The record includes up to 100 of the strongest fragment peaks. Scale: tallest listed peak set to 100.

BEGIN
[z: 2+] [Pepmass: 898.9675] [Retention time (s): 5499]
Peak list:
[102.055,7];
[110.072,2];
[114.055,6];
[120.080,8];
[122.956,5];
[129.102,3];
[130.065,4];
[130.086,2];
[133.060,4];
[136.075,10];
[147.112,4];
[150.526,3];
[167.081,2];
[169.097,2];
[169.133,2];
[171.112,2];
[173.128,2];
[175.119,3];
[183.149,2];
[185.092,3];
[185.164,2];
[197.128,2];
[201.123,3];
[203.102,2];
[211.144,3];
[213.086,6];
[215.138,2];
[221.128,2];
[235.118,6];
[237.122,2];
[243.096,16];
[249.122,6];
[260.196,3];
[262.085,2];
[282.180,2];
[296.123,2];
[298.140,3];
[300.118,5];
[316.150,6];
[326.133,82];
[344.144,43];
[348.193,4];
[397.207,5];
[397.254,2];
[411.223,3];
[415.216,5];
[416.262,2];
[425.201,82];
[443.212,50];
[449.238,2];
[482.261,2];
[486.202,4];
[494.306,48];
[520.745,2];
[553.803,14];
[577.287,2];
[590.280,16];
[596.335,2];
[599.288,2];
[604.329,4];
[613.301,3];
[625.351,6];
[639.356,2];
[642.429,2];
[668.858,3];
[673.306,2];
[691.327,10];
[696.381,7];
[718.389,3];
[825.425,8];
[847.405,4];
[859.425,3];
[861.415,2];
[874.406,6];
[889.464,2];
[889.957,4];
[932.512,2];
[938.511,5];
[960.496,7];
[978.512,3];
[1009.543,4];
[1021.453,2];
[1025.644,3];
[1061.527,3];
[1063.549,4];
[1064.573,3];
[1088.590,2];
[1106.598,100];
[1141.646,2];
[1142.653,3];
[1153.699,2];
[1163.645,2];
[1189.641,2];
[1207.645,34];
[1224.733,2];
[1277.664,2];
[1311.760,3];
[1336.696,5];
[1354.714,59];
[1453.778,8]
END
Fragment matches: y1 +K = 147.11; y2 +I = 260.20; y3 +H = 397.25; y4 +P = 494.31; y5 +M = 625.35; y6 +A = 696.38; y7 +E = 825.43; y8 +L = 938.51; y9 +A = 1009.54; y10 +P = 1106.60; y10++ = 553.80; y11 +T = 1207.65; y11++ = 604.33; y12 +F = 1354.71; y13 +V = 1453.78; b1 +[+42.0106]-A = 114.06; b2 +E = 243.10; b3 +T = 344.14; b4 +V = 443.21; b5 +F = 590.28; b6 +T = 691.33; y1-H2O = 129.10; y1-NH3 = 130.09; y10-H2O = 1088.59; y11-H2O = 1189.64; y12-H2O = 1336.70; y12-H2O++ = 668.86; y13-H2O++ = 718.39; b3-H2O = 326.13; b4-H2O = 425.20; a3 = 316.15; a4 = 415.22; parent-H2O++ = 889.96; PA internal = 169.10; TV-CO internal = 173.13; TV internal = 201.12; FT-CO internal = 221.13; PH internal = 235.12; FT internal = 249.12; PAL internal = 282.18; TVF internal = 348.19; PALE internal = 411.22; TVFT internal = 449.24; PALEA internal = 482.26; PALEAM internal = 613.30; imm(E) = 102.06; imm(H) = 110.07; imm(F) = 120.08
First choice: [+42.0106]-AETVFTPALEAMPHIK [high]
Mods: acetylation on the N-terminus | Calculated mass: 1795.9179 Da | Error: +1.4 ppm | Matched intensity: 82% | Bond coverage: 15 of 15 | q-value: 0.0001 | Species: Marchantia polymorpha
Likely interfering peptide: AEGGGLSAQAQAILLGIAR [z=2] - y1 = 175.12; y4 = 416.26; y6 = 642.43; y10 = 1025.64; y11 = 1153.70; y12 = 1224.73; y13 = 1311.76

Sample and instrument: Sample origin: Marchantia polymorpha. Sample details: run type: fraction series; material: thallus with rhizoids; pooled conditions: Tak-1, Tak-2, Mpfer-1, Mpmri-1; extract: strong cation exchange fractionation; fraction: SCX fraction 7. Digestion enzyme: trypsin. Fragmentation by HCD; spectra measured on Q Exactive Plus.